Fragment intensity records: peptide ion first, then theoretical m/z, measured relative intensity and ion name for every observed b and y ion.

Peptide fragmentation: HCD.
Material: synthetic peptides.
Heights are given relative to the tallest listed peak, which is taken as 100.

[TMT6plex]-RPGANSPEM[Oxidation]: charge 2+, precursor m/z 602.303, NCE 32
166.053 27 y1+
295.096 3 y2+
363.216 9 b5++
386.271 22 b1+
392.149 37 y3+
406.732 22 b6++
455.259 11 b7++
479.181 8 y4+
519.780 100 b8++
611.383 4 b4+
725.426 12 b5+
812.458 31 b6+
818.335 13 y8+
1038.553 22 b8+

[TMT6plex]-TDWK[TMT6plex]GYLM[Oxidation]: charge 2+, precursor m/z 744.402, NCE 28
166.053 6 y1+
279.137 4 y2+
331.218 8 b1+
446.245 57 b2+
495.295 12 b4++
523.805 8 b5++
605.337 58 b6++
632.324 4 b3+
661.879 100 b7++
856.480 3 y5+
989.582 3 b4+
1042.559 19 y6+
1157.586 4 y7+
1209.667 3 b6+
1322.751 3 b7+

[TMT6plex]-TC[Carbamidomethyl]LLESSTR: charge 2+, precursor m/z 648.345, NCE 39
175.119 100 y1+
276.167 15 y2+
331.218 36 b1+
363.199 10 y3+
450.231 76 y4+
491.249 47 b2+
579.273 11 y5+
604.333 64 b3+
692.357 14 y6+
717.417 41 b4+
805.441 9 y7+
846.459 36 b5+
933.491 13 b6+
965.472 18 y8+
1020.523 6 b7+
1121.571 8 b8+

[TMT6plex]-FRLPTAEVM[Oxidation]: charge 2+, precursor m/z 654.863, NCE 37
166.053 20 y1+
265.122 7 y2+
377.239 2 b1+
422.766 5 b5++
458.284 10 b6++
522.806 100 b7++
533.340 6 b2+
572.340 24 b8++
646.424 1 b3+
844.524 2 b5+
915.561 5 b6+
1044.604 29 b7+
1143.672 2 b8+

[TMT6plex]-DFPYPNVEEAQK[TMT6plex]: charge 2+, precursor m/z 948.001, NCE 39
345.197 100 b1+
376.276 31 y1+
492.266 47 b2+
504.334 18 y2+
572.314 2 y8++
575.371 24 y3+
589.318 23 b3+
704.414 12 y4+
752.382 22 b4+
833.457 11 y5+
849.434 1 b5+
932.525 5 y6+
963.477 6 b6+
1046.568 2 y7+
1062.546 2 b7+
1143.621 19 y8+
1191.588 2 b8+
1306.684 3 y9+
1320.631 2 b9+
1403.737 7 y10+
1550.805 2 y11+

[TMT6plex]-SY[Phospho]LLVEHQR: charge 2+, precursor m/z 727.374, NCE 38
175.119 100 y1+
303.178 30 y2+
317.202 43 b1+
440.236 88 y3+
560.232 19 b2+
569.279 34 y4+
576.289 9 b7++
640.318 10 b8++
668.347 39 y5+
673.316 44 b3+
781.432 11 y6+
786.400 66 b4+
885.468 45 b5+
894.516 10 y7+
1014.511 53 b6+
1279.629 28 b8+

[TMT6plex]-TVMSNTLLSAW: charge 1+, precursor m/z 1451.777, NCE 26
331.218 2 b1+
430.286 5 b2+
561.327 10 b3+
648.359 9 b4+
762.402 14 b5+
863.449 28 b6+
976.534 65 b7+
1089.618 100 b8+
1176.650 63 b9+
1247.687 45 b10+

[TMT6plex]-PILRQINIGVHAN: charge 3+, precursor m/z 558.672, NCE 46
133.061 16 y1+
204.098 7 y2+
341.157 7 y3+
355.250 9 b4++
419.279 8 b5++
440.307 14 b2+
475.821 9 b6++
532.843 73 b7++
553.391 9 b3+
589.385 23 b8++
617.895 100 b9++
667.430 7 b10++
709.492 3 b4+
1064.678 6 b7+
1234.783 8 b9+

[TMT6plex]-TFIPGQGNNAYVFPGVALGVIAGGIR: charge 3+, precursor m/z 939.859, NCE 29
175.119 4 y1+
345.224 1 y3+
402.246 7 y4+
473.283 5 y5+
478.286 8 b2+
586.367 9 y6+
590.364 21 y13++
591.370 79 b3+
663.898 11 y14++
685.436 5 y7+
742.457 28 y8+
745.445 4 b5+
855.541 15 y9+
873.503 11 b6+
926.578 27 y10+
930.525 5 b7+
1025.647 4 y11+
1044.568 5 b8+
1082.668 9 y12+
1114.103 1 y23++
1158.610 5 b9+
1179.721 100 y13+
1229.648 16 b10+
1326.789 48 y14+
1392.711 12 b11+
1425.858 23 y15+
1491.779 17 b12+
1588.921 11 y16+
1638.848 15 b13+
1659.958 3 y17+

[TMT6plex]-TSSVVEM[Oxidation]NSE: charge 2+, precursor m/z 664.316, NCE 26
148.060 3 y1+
235.092 21 y2+
331.218 1 b1+
349.135 14 y3+
418.250 2 b2+
496.171 13 y4+
505.282 5 b3+
604.350 46 b4+
625.213 11 y5+
703.419 100 b5+
724.282 5 y6+
832.461 64 b6+
979.497 35 b7+
1093.540 12 b8+

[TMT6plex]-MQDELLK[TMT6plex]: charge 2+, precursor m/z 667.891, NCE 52
361.211 75 b1+
376.276 52 y1+
489.269 25 b2+
489.360 16 y2+
602.444 4 y3+
604.296 100 b3+
731.486 2 y4+
733.339 31 b4+
846.423 3 b5+

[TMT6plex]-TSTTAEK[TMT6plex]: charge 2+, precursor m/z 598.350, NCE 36
331.218 69 b1+
376.276 87 y1+
418.250 33 b2+
505.318 32 y2+
519.298 31 b3+
620.345 37 b4+
677.403 36 y4+
691.382 40 b5+
778.451 35 y5+
820.425 70 b6+
865.483 100 y6+